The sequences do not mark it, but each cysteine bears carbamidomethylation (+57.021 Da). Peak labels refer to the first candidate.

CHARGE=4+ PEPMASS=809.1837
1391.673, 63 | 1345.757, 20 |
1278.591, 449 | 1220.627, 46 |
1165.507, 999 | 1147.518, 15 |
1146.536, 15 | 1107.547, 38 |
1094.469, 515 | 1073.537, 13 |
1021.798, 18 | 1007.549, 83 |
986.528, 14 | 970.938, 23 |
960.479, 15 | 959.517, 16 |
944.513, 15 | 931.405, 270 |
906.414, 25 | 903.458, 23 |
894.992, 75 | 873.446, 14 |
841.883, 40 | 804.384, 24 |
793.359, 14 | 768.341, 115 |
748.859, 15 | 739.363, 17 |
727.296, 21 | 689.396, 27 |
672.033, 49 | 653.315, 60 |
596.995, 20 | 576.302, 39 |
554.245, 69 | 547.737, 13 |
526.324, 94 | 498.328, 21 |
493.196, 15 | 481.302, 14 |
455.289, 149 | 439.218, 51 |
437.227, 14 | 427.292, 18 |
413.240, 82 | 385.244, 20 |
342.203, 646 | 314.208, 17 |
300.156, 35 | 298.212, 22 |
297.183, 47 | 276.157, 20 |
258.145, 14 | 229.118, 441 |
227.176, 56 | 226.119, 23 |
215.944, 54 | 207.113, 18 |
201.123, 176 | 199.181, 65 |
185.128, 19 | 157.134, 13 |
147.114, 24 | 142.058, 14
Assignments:
147.114: y1
207.113: a2
258.145: y2-NH3
596.995: y15+++
672.033: y18+++
727.296: b6
894.992: y15++
1007.549: y18++
1107.547: b10
1220.627: b11
1345.757: y11
First choice: FSPEEHPVLALPGAPAQFPVLEEHRPLQK
Conf.: 60%

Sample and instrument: Sample origin: Bos taurus. Conditions of this sample: material: testes parenchyma. Cleaved with trypsin. The instrument was Q Exactive, and the fragmentation method was HCD.